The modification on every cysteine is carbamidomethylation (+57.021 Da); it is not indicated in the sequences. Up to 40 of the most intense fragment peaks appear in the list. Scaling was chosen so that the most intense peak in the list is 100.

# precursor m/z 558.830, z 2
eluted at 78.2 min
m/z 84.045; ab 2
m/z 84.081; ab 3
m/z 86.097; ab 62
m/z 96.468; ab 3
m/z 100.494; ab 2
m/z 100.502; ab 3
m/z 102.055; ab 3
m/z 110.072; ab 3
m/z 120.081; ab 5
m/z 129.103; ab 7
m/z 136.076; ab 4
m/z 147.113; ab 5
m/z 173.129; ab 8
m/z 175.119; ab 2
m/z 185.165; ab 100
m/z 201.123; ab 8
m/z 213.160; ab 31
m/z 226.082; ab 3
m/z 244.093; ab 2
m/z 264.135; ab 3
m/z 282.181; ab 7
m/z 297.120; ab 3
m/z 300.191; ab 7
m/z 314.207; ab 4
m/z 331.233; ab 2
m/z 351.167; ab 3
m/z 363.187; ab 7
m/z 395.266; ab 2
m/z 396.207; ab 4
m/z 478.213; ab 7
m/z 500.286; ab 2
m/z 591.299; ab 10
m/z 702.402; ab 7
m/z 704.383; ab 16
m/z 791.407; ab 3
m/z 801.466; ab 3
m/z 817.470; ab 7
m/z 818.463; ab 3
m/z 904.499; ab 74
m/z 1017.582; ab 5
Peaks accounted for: 84.045 [immonium E-H2O], 84.081 [immonium K-NH3], 86.097 [immonium L/I], 102.055 [immonium E], 129.103 [y1-H2O], 147.113 [y1], 173.129 [internal IS-CO], 185.165 [a2], 201.123 [internal IS], 213.160 [b2], 282.181 [b3-H2O], 300.191 [b3], 314.207 [internal ISI], 363.187 [y3], 395.266 [b4-H2O], 478.213 [y4], 500.286 [y9-H2O^2], 591.299 [y5], 704.383 [y6], 817.470 [y7], 904.499 [y8], 1017.582 [y9]
Call: VISILLDSEK
Confidence: firm
Explained intensity: 87%
Bonds covered: 8 of 9
Protein match: Uncharacterized protein (WBGene00281265, A0A2A6BHI7)
Neutral mass: 1115.645 Da

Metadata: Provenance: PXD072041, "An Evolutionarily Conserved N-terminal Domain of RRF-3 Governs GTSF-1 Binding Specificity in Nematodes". Organisms in this study: Caenorhabditis briggsae and Pristionchus pacificus. Experimental condition: material: whole animals (gravid adults); genotype: wild type; treatment: IgG control (rabbit IgG); time: adult; extract: immunoprecipitation. Protease for the digest: trypsin. The fragmentation method was HCD, and the measurements were made on Q Exactive Plus.